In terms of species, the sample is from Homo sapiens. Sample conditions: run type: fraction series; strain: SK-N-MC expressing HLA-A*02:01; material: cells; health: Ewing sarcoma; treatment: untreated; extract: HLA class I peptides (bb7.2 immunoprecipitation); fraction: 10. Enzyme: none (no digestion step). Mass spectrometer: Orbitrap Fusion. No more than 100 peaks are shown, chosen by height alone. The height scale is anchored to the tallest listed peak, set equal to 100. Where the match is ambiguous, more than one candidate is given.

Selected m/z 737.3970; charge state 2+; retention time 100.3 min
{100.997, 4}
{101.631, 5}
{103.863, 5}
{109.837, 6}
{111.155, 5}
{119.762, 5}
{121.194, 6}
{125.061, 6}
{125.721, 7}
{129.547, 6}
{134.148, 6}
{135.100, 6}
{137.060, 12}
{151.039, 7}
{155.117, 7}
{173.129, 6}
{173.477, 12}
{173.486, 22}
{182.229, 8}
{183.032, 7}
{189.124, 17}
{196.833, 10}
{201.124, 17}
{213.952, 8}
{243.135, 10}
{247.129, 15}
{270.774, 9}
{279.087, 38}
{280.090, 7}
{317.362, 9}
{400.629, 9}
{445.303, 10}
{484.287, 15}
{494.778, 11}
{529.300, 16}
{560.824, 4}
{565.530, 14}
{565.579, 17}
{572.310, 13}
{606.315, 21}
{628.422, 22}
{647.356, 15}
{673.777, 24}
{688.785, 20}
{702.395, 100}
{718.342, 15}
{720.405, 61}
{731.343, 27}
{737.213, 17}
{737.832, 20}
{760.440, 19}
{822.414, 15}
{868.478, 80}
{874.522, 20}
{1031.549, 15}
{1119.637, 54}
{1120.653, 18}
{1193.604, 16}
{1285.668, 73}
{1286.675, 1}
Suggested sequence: SILEYPIEPSGVLG
Assignment confidence: fairly high, 90%
Next best: -
Calculated mass: 1472.7763 Da
Explained intensity: 24%
Backbone bonds with an ion: 5 of 13
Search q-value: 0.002
Protein match: KH domain-containing RNA-binding protein QKI (QKI, Q96PU8)
Location: 299-312
Organism: Homo sapiens
Neutral mass: 1472.779 Da
Order not fixed by the main ion series: S1-I2, L3-E4, P6-E8, P9-V12, L13-G14
Fragment assignments:
189.124,y2
529.300,y6
868.478,y9
1031.549,y10
201.124,b2
606.315,b5
1285.668,b12
173.129,a2
1286.675,b12 M+1